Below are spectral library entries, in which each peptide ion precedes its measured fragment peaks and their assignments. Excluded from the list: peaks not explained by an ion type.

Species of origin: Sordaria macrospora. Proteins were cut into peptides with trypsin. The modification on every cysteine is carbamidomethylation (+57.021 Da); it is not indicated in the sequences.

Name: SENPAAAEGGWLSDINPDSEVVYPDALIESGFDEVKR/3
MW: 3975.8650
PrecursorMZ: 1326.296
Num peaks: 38
284.1237 4 internal PDA
311.1724 3 internal PAAA
331.1251 4 b3
397.2080 4 y6 2+
411.1516 4 b4-NH3
429.1606 3 internal PDSE
440.2144 3 internal DINP
482.1889 3 b5-NH3
499.2127 3 b5
528.2316 3 internal PDSEV
531.3260 7 y4
553.2259 4 b6-NH3
570.2521 7 b6
624.2655 5 b7-NH3
627.3024 4 internal PDSEVV
641.2893 5 b7
646.3551 2 y5
753.3088 3 b8-NH3
770.3315 5 b8
850.4421 7 y7
884.3712 3 b10
937.4758 16 y8
1048.4916 2 y9-H2O
1066.5176 20 y9
1070.4563 3 b11
1179.6006 15 y10
1292.7010 4 y11
1363.7258 17 y12
1478.7294 3 y13
1575.7976 100 y14
1738.8759 44 y15
1837.9264 12 y16
1937.0007 2 y17
2153.0400 4 y19
2365.1182 18 y21
2479.1831 5 y22
2907.4031 6 y26
3207.5227 14 y29
Estimated confidence: high, 99%

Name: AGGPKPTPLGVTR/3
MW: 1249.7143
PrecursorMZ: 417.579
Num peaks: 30
101.0696 2 a2
127.0868 1 internal GP-CO
129.0661 5 b2
129.1023 9 internal GV-CO
155.0813 2 internal GP
157.0971 2 internal GV
175.1187 8 y1
186.0875 1 b3
199.1081 1 internal PT
226.1551 10 internal PK
259.1401 9 y2-NH3
276.1658 8 y2
296.1661 1 b7-H2O 2+
305.1696 1 b7 2+
321.7007 4 y6 2+
344.6937 4 b8-H2O 2+
375.2346 6 y3
411.2328 4 b5
415.2291 3 y4-NH3
424.2542 1 internal PKPT
432.2560 100 y4
508.2854 2 b6
545.3401 31 y5
581.3414 2 y12-H2O 2+
590.3401 2 y12 2+
591.3245 30 b7-H2O
609.3354 73 b7
642.3934 12 y6
822.4878 1 y8-H2O
840.4967 9 y8
Estimated confidence: high, 99%

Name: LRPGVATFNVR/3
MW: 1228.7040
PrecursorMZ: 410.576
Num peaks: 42
86.0954 12 Imm-L/I
112.0872 2 Imm-R-NH3
120.0811 44 Imm-F
127.0867 4 b2-NH3 2+
145.0970 6 internal AT-CO
155.0815 8 internal PG
158.0932 3 y1-NH3
173.0923 5 internal AT
175.1193 25 y1
186.1225 4 internal NV-CO
214.1183 4 internal NV
221.1283 18 internal TF-CO
231.1124 3 internal TF-H2O
249.1221 2 internal TF
253.1662 36 b2-NH3
254.1501 6 internal PGV
257.1608 6 y2-NH3
262.1186 5 internal FN
262.1722 2 b5 2+
270.1926 20 b2
274.1873 15 y2
297.6898 9 b6 2+
345.1883 6 y6-H2O 2+
348.2131 2 b7 2+
371.2022 11 y3-NH3
388.2300 77 y3
404.5694 7 precursor-H2O 3+
424.2665 48 b4
495.3403 54 a5
518.2712 6 y4-NH3
523.3348 81 b5
535.2985 100 y4
566.3759 26 a6
594.3723 50 b6
618.3387 5 y5-H2O
636.3471 76 y5
667.4261 7 a7
677.4082 13 b7-H2O
689.3708 24 y6-H2O
695.4217 10 b7
707.3820 23 y6
845.4569 2 y8-H2O
Estimated confidence: high, 99%

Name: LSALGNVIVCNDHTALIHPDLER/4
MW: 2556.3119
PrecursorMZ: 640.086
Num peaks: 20
201.1230 18 b2
254.1498 55 b3-H2O
271.1404 26 internal GNV
272.1610 17 b3
285.1557 12 internal LGN
384.2245 8 internal LGNV
417.2444 25 y3
629.3235 100 y5
634.9934 4 y16 3+
651.3510 5 y11 2+
766.3831 61 y6
879.4668 19 y7
886.9250 4 y15-NH3 2+
895.4255 22 y15 2+
992.5457 17 y8
1063.6016 25 y9
1164.6205 11 y10
1690.7938 30 y14
1789.8423 9 y15
1902.9377 56 y16
Estimated confidence: high, 99%

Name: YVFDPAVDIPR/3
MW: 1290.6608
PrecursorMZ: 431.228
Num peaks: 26
120.0808 33 Imm-F
136.0756 29 Imm-Y
141.1024 6 internal PA-CO
158.0923 2 y1-NH3
169.0972 13 internal PA
175.1191 26 y1
187.1082 2 internal VD-CO
213.0869 2 internal DP
215.1034 6 internal VD
235.1439 40 a2
255.1452 27 y2-NH3
263.1390 34 b2
272.1713 34 y2
284.1249 6 internal DPA
360.1545 4 internal FDP
362.1714 3 internal VFD
383.1921 6 internal DPAV
385.2553 74 y3
410.2101 2 b3
500.2825 100 y4
525.2349 30 b4
599.3505 55 y5
622.2872 13 b5
670.3855 7 y6
693.3205 11 b6
767.4432 7 y7
Estimated confidence: high, 99%

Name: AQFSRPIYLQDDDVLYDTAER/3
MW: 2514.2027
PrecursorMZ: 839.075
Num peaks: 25
175.1191 23 y1
183.0765 12 b2-NH3
244.0934 10 internal QD
288.1191 7 internal DTA
474.1452 9 internal QDDD
476.2468 34 y4
590.3052 15 b5
591.2717 34 y5
754.3367 91 y6
772.4471 9 a7
775.3683 7 b13 2+
800.4434 33 b7
867.4200 100 y7
963.5068 59 b8
966.4937 27 y8
1048.5944 10 a9
1076.5917 37 b9
1081.5188 24 y9
1158.5605 34 y19 2+
1196.5486 27 y10
1204.6479 12 b10
1311.5769 41 y11
1422.6052 9 y12-NH3
1439.6357 8 y12
1549.7405 17 b13
Estimated confidence: high, 99%